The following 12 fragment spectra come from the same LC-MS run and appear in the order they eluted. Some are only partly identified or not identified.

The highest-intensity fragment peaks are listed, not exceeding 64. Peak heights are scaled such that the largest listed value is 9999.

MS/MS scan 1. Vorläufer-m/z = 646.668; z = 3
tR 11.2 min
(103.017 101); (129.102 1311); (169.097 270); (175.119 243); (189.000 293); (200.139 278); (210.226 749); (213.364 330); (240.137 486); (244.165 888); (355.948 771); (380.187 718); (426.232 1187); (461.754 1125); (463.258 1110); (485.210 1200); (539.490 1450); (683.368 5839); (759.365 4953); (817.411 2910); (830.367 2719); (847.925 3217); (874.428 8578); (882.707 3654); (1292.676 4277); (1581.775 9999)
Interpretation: AEAKPSVPAAAAGGADSDKPK
Certainty: very likely, 90%
PTMs: none
Share of listed intensity explained: 44%
Precursor neutral mass: 1936.982 Da
Peak annotations:
(103.017 101) [unknown]; (129.102 1311) [y1-H2O]; (169.097 270) [int(PA)]; (175.119 243) [unknown]; (189.000 293) [unknown]; (200.139 278) [int(AK)]; (210.226 749) [unknown]; (213.364 330) [unknown]; (240.137 486) [b5-H2O²⁺]; (244.165 888) [y2]; (355.948 771) [unknown]; (380.187 718) [unknown]; (426.232 1187) [b9²⁺]; (461.754 1125) [b10²⁺]; (463.258 1110) [unknown]; (485.210 1200) [unknown]; (539.490 1450) [unknown]; (683.368 5839) [b7]; (759.365 4953) [unknown]; (817.411 2910) [y8]; (830.367 2719) [unknown]; (847.925 3217) [b19²⁺]; (874.428 8578) [y9]; (882.707 3654) [unknown]; (1292.676 4277) [unknown]; (1581.775 9999) [unknown]

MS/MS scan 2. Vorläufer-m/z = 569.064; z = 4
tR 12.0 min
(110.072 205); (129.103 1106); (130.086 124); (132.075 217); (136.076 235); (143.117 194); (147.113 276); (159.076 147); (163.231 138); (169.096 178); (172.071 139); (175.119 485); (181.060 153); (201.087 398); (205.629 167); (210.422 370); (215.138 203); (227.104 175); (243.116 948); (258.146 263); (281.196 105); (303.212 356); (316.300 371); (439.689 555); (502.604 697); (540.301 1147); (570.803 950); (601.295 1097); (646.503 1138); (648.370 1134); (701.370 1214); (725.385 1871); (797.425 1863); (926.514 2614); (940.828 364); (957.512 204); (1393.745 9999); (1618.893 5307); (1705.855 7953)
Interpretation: NQAEIVPKPEEIKGSNHVKR
Certainty: very likely, 90%
PTMs: none
Share of listed intensity explained: 44%
Precursor neutral mass: 2272.227 Da
Peak annotations:
(110.072 205) [imm(H)]; (129.103 1106) [unknown]; (130.086 124) [unknown]; (132.075 217) [unknown]; (136.076 235) [unknown]; (143.117 194) [unknown]; (147.113 276) [unknown]; (159.076 147) [unknown]; (163.231 138) [unknown]; (169.096 178) [unknown]; (172.071 139) [unknown]; (175.119 485) [y1]; (181.060 153) [unknown]; (201.087 398) [int(AE)]; (205.629 167) [unknown]; (210.422 370) [unknown]; (215.138 203) [unknown]; (227.104 175) [unknown]; (243.116 948) [unknown]; (258.146 263) [unknown]; (281.196 105) [unknown]; (303.212 356) [y2]; (316.300 371) [unknown]; (439.689 555) [unknown]; (502.604 697) [unknown]; (540.301 1147) [y14³⁺]; (570.803 950) [unknown]; (601.295 1097) [unknown]; (646.503 1138) [unknown]; (648.370 1134) [unknown]; (701.370 1214) [unknown]; (725.385 1871) [unknown]; (797.425 1863) [y7]; (926.514 2614) [unknown]; (940.828 364) [unknown]; (957.512 204) [unknown]; (1393.745 9999) [y12]; (1618.893 5307) [y14]; (1705.855 7953) [unknown]

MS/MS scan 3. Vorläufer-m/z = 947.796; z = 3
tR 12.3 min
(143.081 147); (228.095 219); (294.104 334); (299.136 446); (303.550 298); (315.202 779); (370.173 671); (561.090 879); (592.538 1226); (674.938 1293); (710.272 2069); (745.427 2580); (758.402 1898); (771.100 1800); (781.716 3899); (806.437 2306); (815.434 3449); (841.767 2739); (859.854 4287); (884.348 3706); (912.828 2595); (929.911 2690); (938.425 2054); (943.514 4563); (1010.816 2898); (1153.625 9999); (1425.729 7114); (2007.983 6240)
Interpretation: AASSAGASSSGPGAASGAAGGASPLQGGGGSGKPAK
Certainty: toss-up, 60%
Precursor neutral mass: 2840.366 Da
Peak annotations:
(143.081 147) [b2]; (228.095 219) [unknown]; (294.104 334) [unknown]; (299.136 446) [b4-H2O]; (303.550 298) [unknown]; (315.202 779) [y3]; (370.173 671) [b5-H2O]; (561.090 879) [unknown]; (592.538 1226) [unknown]; (674.938 1293) [unknown]; (710.272 2069) [unknown]; (745.427 2580) [unknown]; (758.402 1898) [y9]; (771.100 1800) [unknown]; (781.716 3899) [unknown]; (806.437 2306) [unknown]; (815.434 3449) [y10]; (841.767 2739) [unknown]; (859.854 4287) [unknown]; (884.348 3706) [unknown]; (912.828 2595) [unknown]; (929.911 2690) [unknown]; (938.425 2054) [unknown]; (943.514 4563) [y11]; (1010.816 2898) [unknown]; (1153.625 9999) [y13]; (1425.729 7114) [y17]; (2007.983 6240) [y25]

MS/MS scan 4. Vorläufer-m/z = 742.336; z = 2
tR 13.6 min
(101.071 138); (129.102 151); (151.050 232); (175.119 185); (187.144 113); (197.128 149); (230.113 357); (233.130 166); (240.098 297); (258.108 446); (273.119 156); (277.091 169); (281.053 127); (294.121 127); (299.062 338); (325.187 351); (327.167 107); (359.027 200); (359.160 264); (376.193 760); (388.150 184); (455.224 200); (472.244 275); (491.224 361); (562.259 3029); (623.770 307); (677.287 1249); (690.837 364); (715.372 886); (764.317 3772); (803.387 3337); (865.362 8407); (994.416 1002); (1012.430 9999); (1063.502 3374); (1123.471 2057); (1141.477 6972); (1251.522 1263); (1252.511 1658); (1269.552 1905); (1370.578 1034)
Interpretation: LTQEFTSDADNSR
Certainty: near certain, 99%
PTMs: none
Share of listed intensity explained: 81%
Precursor neutral mass: 1482.657 Da
Peak annotations:
(101.071 138) [imm(Q)]; (129.102 151) [unknown]; (151.050 232) [unknown]; (175.119 185) [y1]; (187.144 113) [a2]; (197.128 149) [b2-H2O]; (230.113 357) [int(TQ)]; (233.130 166) [unknown]; (240.098 297) [int(QE-H2O)]; (258.108 446) [int(QE)]; (273.119 156) [unknown]; (277.091 169) [unknown]; (281.053 127) [unknown]; (294.121 127) [unknown]; (299.062 338) [unknown]; (325.187 351) [b3-H2O]; (327.167 107) [unknown]; (359.027 200) [unknown]; (359.160 264) [unknown]; (376.193 760) [y3]; (388.150 184) [unknown]; (455.224 200) [unknown]; (472.244 275) [b4]; (491.224 361) [y4]; (562.259 3029) [y5]; (623.770 307) [unknown]; (677.287 1249) [y6]; (690.837 364) [unknown]; (715.372 886) [unknown]; (764.317 3772) [y7]; (803.387 3337) [unknown]; (865.362 8407) [y8]; (994.416 1002) [y9-H2O]; (1012.430 9999) [y9]; (1063.502 3374) [unknown]; (1123.471 2057) [y10-H2O]; (1141.477 6972) [y10]; (1251.522 1263) [y11-H2O]; (1252.511 1658) [y11-NH3]; (1269.552 1905) [y11]; (1370.578 1034) [y12]

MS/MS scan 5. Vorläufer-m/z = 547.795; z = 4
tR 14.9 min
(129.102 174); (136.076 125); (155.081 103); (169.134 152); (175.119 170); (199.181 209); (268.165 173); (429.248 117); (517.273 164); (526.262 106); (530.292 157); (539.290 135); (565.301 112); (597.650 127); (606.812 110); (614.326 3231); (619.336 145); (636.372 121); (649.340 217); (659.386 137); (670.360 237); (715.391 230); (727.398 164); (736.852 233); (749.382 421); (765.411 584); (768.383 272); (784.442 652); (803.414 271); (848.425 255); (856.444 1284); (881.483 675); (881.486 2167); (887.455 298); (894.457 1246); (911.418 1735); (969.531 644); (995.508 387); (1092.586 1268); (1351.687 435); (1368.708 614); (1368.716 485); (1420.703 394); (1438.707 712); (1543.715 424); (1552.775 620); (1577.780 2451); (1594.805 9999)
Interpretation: AAAAAAAQRAEFQYLAGIPAAR
Certainty: long shot, 30%
Also possible: ATRGAAAAGATAATAAAAAPQPPPR (long shot, 25%)
Precursor neutral mass: 2187.151 Da
Peak annotations (best match):
(129.102 174) [unknown]; (136.076 125) [imm(Y)]; (155.081 103) [unknown]; (169.134 152) [unknown]; (175.119 170) [y1]; (199.181 209) [unknown]; (268.165 173) [unknown]; (429.248 117) [unknown]; (517.273 164) [unknown]; (526.262 106) [unknown]; (530.292 157) [y10²⁺]; (539.290 135) [unknown]; (565.301 112) [b12²⁺]; (597.650 127) [unknown]; (606.812 110) [unknown]; (614.326 3231) [unknown]; (619.336 145) [unknown]; (636.372 121) [unknown]; (649.340 217) [unknown]; (659.386 137) [unknown]; (670.360 237) [unknown]; (715.391 230) [unknown]; (727.398 164) [unknown]; (736.852 233) [unknown]; (749.382 421) [unknown]; (765.411 584) [b9-NH3]; (768.383 272) [unknown]; (784.442 652) [unknown]; (803.414 271) [unknown]; (848.425 255) [unknown]; (856.444 1284) [unknown]; (881.483 675) [y16²⁺]; (881.486 2167) [unknown]; (887.455 298) [unknown]; (894.457 1246) [unknown]; (911.418 1735) [unknown]; (969.531 644) [unknown]; (995.508 387) [unknown]; (1092.586 1268) [unknown]; (1351.687 435) [unknown]; (1368.708 614) [unknown]; (1368.716 485) [unknown]; (1420.703 394) [b14]; (1438.707 712) [unknown]; (1543.715 424) [unknown]; (1552.775 620) [unknown]; (1577.780 2451) [unknown]; (1594.805 9999) [unknown]

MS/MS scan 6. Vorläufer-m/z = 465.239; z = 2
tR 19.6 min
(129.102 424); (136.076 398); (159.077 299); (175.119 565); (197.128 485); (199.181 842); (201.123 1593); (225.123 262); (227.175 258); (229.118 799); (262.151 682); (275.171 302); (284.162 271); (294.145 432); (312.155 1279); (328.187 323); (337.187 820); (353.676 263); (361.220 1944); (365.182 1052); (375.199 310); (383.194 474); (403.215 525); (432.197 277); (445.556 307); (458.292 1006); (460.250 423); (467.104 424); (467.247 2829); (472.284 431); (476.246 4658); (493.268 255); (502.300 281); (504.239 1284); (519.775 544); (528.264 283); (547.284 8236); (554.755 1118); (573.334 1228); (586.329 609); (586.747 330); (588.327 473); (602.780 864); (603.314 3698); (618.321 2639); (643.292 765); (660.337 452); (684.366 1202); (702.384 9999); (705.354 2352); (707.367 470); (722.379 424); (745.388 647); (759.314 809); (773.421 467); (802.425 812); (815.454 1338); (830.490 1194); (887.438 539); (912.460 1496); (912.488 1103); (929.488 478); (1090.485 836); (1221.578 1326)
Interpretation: [Gln->pyro-Glu]-QLSAADVSR
Certainty: near certain, 99%
PTMs: cyclisation to pyroglutamate on the N-terminus
Share of listed intensity explained: 34%
Precursor neutral mass: 928.463 Da
Peak annotations:
(129.102 424) [unknown]; (136.076 398) [unknown]; (159.077 299) [unknown]; (175.119 565) [y1]; (197.128 485) [a2]; (199.181 842) [unknown]; (201.123 1593) [unknown]; (225.123 262) [b2]; (227.175 258) [unknown]; (229.118 799) [unknown]; (262.151 682) [y2]; (275.171 302) [unknown]; (284.162 271) [a3]; (294.145 432) [b3-H2O]; (312.155 1279) [b3]; (328.187 323) [unknown]; (337.187 820) [unknown]; (353.676 263) [unknown]; (361.220 1944) [y3]; (365.182 1052) [b4-H2O]; (375.199 310) [unknown]; (383.194 474) [b4]; (403.215 525) [unknown]; (432.197 277) [unknown]; (445.556 307) [unknown]; (458.292 1006) [unknown]; (460.250 423) [unknown]; (467.104 424) [unknown]; (467.247 2829) [unknown]; (472.284 431) [unknown]; (476.246 4658) [y4]; (493.268 255) [unknown]; (502.300 281) [unknown]; (504.239 1284) [unknown]; (519.775 544) [unknown]; (528.264 283) [unknown]; (547.284 8236) [y5]; (554.755 1118) [unknown]; (573.334 1228) [unknown]; (586.329 609) [unknown]; (586.747 330) [unknown]; (588.327 473) [unknown]; (602.780 864) [unknown]; (603.314 3698) [unknown]; (618.321 2639) [y6]; (643.292 765) [unknown]; (660.337 452) [unknown]; (684.366 1202) [unknown]; (702.384 9999) [unknown]; (705.354 2352) [y7]; (707.367 470) [unknown]; (722.379 424) [unknown]; (745.388 647) [unknown]; (759.314 809) [unknown]; (773.421 467) [unknown]; (802.425 812) [unknown]; (815.454 1338) [unknown]; (830.490 1194) [unknown]; (887.438 539) [unknown]; (912.460 1496) [unknown]; (912.488 1103) [unknown]; (929.488 478) [unknown]; (1090.485 836) [unknown]; (1221.578 1326) [unknown]

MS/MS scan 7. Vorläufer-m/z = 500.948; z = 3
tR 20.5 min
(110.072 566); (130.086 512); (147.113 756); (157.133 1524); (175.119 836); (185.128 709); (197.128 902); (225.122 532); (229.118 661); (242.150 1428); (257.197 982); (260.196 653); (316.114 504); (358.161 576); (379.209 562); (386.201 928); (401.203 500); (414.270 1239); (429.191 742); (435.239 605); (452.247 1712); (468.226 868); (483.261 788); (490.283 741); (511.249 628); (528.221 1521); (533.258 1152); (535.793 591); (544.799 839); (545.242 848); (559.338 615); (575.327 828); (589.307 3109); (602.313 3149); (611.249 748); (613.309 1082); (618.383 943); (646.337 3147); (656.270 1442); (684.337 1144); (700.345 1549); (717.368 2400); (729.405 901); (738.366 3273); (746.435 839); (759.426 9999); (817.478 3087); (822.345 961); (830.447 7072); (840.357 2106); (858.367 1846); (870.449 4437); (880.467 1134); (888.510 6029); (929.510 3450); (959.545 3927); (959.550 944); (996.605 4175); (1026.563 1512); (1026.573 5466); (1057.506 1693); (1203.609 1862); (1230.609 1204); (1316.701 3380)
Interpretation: ALLDEAAAQKTELK
Certainty: near certain, 99%
PTMs: none
Share of listed intensity explained: 26%
Precursor neutral mass: 1499.822 Da
Peak annotations:
(110.072 566) [unknown]; (130.086 512) [y1-NH3]; (147.113 756) [y1]; (157.133 1524) [a2]; (175.119 836) [unknown]; (185.128 709) [b2]; (197.128 902) [unknown]; (225.122 532) [unknown]; (229.118 661) [unknown]; (242.150 1428) [unknown]; (257.197 982) [unknown]; (260.196 653) [y2]; (316.114 504) [int(DEA)]; (358.161 576) [int(LDE)]; (379.209 562) [unknown]; (386.201 928) [unknown]; (401.203 500) [unknown]; (414.270 1239) [unknown]; (429.191 742) [unknown]; (435.239 605) [unknown]; (452.247 1712) [unknown]; (468.226 868) [unknown]; (483.261 788) [unknown]; (490.283 741) [y4]; (511.249 628) [unknown]; (528.221 1521) [unknown]; (533.258 1152) [unknown]; (535.793 591) [y10-H2O²⁺]; (544.799 839) [y10²⁺]; (545.242 848) [unknown]; (559.338 615) [unknown]; (575.327 828) [unknown]; (589.307 3109) [unknown]; (602.313 3149) [y11²⁺]; (611.249 748) [unknown]; (613.309 1082) [b6]; (618.383 943) [y5]; (646.337 3147) [unknown]; (656.270 1442) [unknown]; (684.337 1144) [unknown]; (700.345 1549) [unknown]; (717.368 2400) [unknown]; (729.405 901) [y6-NH3]; (738.366 3273) [unknown]; (746.435 839) [y6]; (759.426 9999) [unknown]; (817.478 3087) [y7]; (822.345 961) [unknown]; (830.447 7072) [unknown]; (840.357 2106) [unknown]; (858.367 1846) [unknown]; (870.449 4437) [unknown]; (880.467 1134) [unknown]; (888.510 6029) [y8]; (929.510 3450) [unknown]; (959.545 3927) [unknown]; (959.550 944) [y9]; (996.605 4175) [unknown]; (1026.563 1512) [unknown]; (1026.573 5466) [unknown]; (1057.506 1693) [unknown]; (1203.609 1862) [y11]; (1230.609 1204) [unknown]; (1316.701 3380) [y12]

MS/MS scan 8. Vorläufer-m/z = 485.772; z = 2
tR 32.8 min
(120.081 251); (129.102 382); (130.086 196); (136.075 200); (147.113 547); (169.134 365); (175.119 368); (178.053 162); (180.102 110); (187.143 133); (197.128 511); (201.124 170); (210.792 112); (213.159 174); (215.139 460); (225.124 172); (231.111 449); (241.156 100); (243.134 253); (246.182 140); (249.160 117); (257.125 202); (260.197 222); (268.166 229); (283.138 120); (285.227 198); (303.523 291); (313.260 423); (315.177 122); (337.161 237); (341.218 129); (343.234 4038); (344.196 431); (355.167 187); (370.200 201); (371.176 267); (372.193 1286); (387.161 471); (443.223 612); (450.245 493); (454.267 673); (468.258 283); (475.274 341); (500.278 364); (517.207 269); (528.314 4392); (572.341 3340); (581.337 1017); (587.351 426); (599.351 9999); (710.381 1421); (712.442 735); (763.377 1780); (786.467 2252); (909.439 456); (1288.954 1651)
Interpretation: [Gln->pyro-Glu]-QFIAGQPVK
Certainty: near certain, 99%
PTMs: cyclisation to pyroglutamate on the N-terminus
Share of listed intensity explained: 55%
Precursor neutral mass: 969.529 Da
Peak annotations:
(120.081 251) [imm(F)]; (129.102 382) [y1-H2O]; (130.086 196) [y1-NH3]; (136.075 200) [unknown]; (147.113 547) [y1]; (169.134 365) [int(PV-CO)]; (175.119 368) [unknown]; (178.053 162) [unknown]; (180.102 110) [unknown]; (187.143 133) [unknown]; (197.128 511) [int(PV)]; (201.124 170) [unknown]; (210.792 112) [unknown]; (213.159 174) [unknown]; (215.139 460) [unknown]; (225.124 172) [unknown]; (231.111 449) [a2]; (241.156 100) [unknown]; (243.134 253) [unknown]; (246.182 140) [y2]; (249.160 117) [unknown]; (257.125 202) [int(AGQ)]; (260.197 222) [unknown]; (268.166 229) [unknown]; (283.138 120) [int(GQP)]; (285.227 198) [unknown]; (303.523 291) [unknown]; (313.260 423) [unknown]; (315.177 122) [unknown]; (337.161 237) [unknown]; (341.218 129) [unknown]; (343.234 4038) [y3]; (344.196 431) [a3]; (355.167 187) [b3-NH3]; (370.200 201) [unknown]; (371.176 267) [unknown]; (372.193 1286) [b3]; (387.161 471) [unknown]; (443.223 612) [unknown]; (450.245 493) [unknown]; (454.267 673) [y4-NH3]; (468.258 283) [unknown]; (475.274 341) [unknown]; (500.278 364) [unknown]; (517.207 269) [unknown]; (528.314 4392) [y5]; (572.341 3340) [unknown]; (581.337 1017) [unknown]; (587.351 426) [unknown]; (599.351 9999) [y6]; (710.381 1421) [unknown]; (712.442 735) [y7]; (763.377 1780) [unknown]; (786.467 2252) [unknown]; (909.439 456) [unknown]; (1288.954 1651) [unknown]

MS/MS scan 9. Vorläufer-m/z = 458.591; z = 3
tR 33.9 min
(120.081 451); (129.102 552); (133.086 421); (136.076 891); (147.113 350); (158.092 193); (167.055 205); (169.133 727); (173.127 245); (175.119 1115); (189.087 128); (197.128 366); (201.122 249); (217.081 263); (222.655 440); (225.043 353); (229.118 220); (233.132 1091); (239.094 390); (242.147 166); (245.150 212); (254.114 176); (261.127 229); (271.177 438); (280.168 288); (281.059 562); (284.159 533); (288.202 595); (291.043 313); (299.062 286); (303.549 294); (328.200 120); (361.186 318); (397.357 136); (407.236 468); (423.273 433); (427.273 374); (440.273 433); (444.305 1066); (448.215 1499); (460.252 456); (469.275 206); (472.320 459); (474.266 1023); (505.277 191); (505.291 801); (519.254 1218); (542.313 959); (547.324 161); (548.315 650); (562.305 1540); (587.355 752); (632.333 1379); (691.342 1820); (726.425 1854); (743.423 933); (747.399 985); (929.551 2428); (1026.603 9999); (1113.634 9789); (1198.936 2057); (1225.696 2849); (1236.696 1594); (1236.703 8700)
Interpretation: M[Oxidation]ISPSVLADRLR
Certainty: near certain, 99%
PTMs: oxidation on M1
Share of listed intensity explained: 47%
Precursor neutral mass: 1372.751 Da
Peak annotations:
(120.081 451) [unknown]; (129.102 552) [unknown]; (133.086 421) [unknown]; (136.076 891) [unknown]; (147.113 350) [unknown]; (158.092 193) [y1-NH3]; (167.055 205) [unknown]; (169.133 727) [unknown]; (173.127 245) [int(IS-CO)]; (175.119 1115) [y1]; (189.087 128) [unknown]; (197.128 366) [b2-CH4SO]; (201.122 249) [int(IS)]; (217.081 263) [unknown]; (222.655 440) [y3²⁺]; (225.043 353) [unknown]; (229.118 220) [unknown]; (233.132 1091) [a2]; (239.094 390) [unknown]; (242.147 166) [unknown]; (245.150 212) [unknown]; (254.114 176) [unknown]; (261.127 229) [b2]; (271.177 438) [y2-NH3]; (280.168 288) [y4²⁺]; (281.059 562) [unknown]; (284.159 533) [b3-CH4SO]; (288.202 595) [y2]; (291.043 313) [unknown]; (299.062 286) [unknown]; (303.549 294) [unknown]; (328.200 120) [unknown]; (361.186 318) [unknown]; (397.357 136) [unknown]; (407.236 468) [unknown]; (423.273 433) [unknown]; (427.273 374) [y3-NH3]; (440.273 433) [unknown]; (444.305 1066) [y3]; (448.215 1499) [unknown]; (460.252 456) [unknown]; (469.275 206) [unknown]; (472.320 459) [unknown]; (474.266 1023) [unknown]; (505.277 191) [unknown]; (505.291 801) [y9-NH3²⁺]; (519.254 1218) [unknown]; (542.313 959) [unknown]; (547.324 161) [unknown]; (548.315 650) [y10-H2O²⁺]; (562.305 1540) [unknown]; (587.355 752) [unknown]; (632.333 1379) [unknown]; (691.342 1820) [unknown]; (726.425 1854) [y6-NH3]; (743.423 933) [unknown]; (747.399 985) [unknown]; (929.551 2428) [y8]; (1026.603 9999) [y9]; (1113.634 9789) [y10]; (1198.936 2057) [unknown]; (1225.696 2849) [unknown]; (1236.696 1594) [unknown]; (1236.703 8700) [unknown]

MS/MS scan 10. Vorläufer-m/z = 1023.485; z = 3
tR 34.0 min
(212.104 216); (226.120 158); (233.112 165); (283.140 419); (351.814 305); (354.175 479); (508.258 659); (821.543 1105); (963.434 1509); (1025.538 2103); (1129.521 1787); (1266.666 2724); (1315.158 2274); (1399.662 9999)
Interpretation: LYQGGAGAGGMPGGAPGAGAAPSGGSGAGPKIEEVD
Certainty: toss-up, 60%
Precursor neutral mass: 3067.433 Da
Peak annotations:
(212.104 216) [int(PGG)]; (226.120 158) [int(GAP)]; (233.112 165) [y2]; (283.140 419) [int(PGGA)]; (351.814 305) [unknown]; (354.175 479) [int(PGAGA)]; (508.258 659) [unknown]; (821.543 1105) [unknown]; (963.434 1509) [b11]; (1025.538 2103) [unknown]; (1129.521 1787) [unknown]; (1266.666 2724) [unknown]; (1315.158 2274) [unknown]; (1399.662 9999) [b17]

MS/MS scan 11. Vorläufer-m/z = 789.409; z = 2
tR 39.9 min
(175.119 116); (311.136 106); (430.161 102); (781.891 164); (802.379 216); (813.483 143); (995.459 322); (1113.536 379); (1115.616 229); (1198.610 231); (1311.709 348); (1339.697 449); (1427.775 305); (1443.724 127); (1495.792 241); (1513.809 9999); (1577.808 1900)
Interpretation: [Gln->pyro-Glu]-QAQAYREM[Oxidation]SLLLR
Certainty: toss-up, 60%
Precursor neutral mass: 1576.803 Da
Peak annotations:
(175.119 116) [y1]; (311.136 106) [b3]; (430.161 102) [unknown]; (781.891 164) [unknown]; (802.379 216) [unknown]; (813.483 143) [y7-CH4SO]; (995.459 322) [unknown]; (1113.536 379) [b10-CH4SO]; (1115.616 229) [unknown]; (1198.610 231) [unknown]; (1311.709 348) [unknown]; (1339.697 449) [b12-CH4SO]; (1427.775 305) [unknown]; (1443.724 127) [unknown]; (1495.792 241) [unknown]; (1513.809 9999) [unknown]; (1577.808 1900) [parent]

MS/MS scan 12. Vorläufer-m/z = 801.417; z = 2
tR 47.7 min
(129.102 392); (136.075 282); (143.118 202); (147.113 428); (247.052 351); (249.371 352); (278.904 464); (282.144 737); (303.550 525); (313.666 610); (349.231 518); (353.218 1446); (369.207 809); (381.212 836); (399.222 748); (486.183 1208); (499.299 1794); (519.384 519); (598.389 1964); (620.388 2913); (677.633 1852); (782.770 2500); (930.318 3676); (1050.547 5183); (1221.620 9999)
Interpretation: [Gln->pyro-Glu]-QVAVGNSEVDGFRLK
Certainty: very likely, 90%
PTMs: cyclisation to pyroglutamate on the N-terminus
Share of listed intensity explained: 54%
Precursor neutral mass: 1600.819 Da
Peak annotations:
(129.102 392) [y1-H2O]; (136.075 282) [unknown]; (143.118 202) [unknown]; (147.113 428) [y1]; (247.052 351) [unknown]; (249.371 352) [unknown]; (278.904 464) [unknown]; (282.144 737) [b3]; (303.550 525) [unknown]; (313.666 610) [unknown]; (349.231 518) [unknown]; (353.218 1446) [a4]; (369.207 809) [unknown]; (381.212 836) [b4]; (399.222 748) [unknown]; (486.183 1208) [unknown]; (499.299 1794) [unknown]; (519.384 519) [unknown]; (598.389 1964) [unknown]; (620.388 2913) [y5]; (677.633 1852) [unknown]; (782.770 2500) [unknown]; (930.318 3676) [unknown]; (1050.547 5183) [y9]; (1221.620 9999) [y11]

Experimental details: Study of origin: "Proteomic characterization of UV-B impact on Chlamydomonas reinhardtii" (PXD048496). The material is from Chlamydomonas reinhardtii. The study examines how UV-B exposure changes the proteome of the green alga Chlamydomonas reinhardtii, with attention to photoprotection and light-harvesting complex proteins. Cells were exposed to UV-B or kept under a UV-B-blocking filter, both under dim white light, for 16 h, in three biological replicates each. The sample: material: cells, membrane-enriched pellet; treatment: control (UV-B blocked); time: 16 h; medium: High Salt Medium. Protein cleavage by trypsin. Tandem mass spectra were obtained on Q Exactive HF.